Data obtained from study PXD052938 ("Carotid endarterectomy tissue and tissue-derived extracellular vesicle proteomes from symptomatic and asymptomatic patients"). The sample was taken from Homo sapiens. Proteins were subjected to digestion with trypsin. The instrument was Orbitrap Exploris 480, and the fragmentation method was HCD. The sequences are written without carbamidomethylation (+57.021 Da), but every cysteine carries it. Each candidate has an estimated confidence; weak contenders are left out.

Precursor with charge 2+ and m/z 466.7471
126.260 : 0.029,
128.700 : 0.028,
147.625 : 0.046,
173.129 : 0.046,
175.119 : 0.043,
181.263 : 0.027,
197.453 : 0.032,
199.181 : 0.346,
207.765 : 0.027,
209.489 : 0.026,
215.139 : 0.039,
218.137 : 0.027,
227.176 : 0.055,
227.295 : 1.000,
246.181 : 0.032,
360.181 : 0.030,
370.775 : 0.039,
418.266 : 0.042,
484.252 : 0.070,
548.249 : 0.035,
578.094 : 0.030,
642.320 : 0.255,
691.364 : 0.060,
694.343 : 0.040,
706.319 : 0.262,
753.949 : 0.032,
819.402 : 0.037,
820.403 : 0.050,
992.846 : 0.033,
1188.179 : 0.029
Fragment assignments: y1 175.119, a2 199.181, b2 227.176, y5 706.319, y6 819.402
Rank 1: IIEEICR (25%); IISAPEM(+15.99)R (25%); IISAP(+15.99)EMR (5%)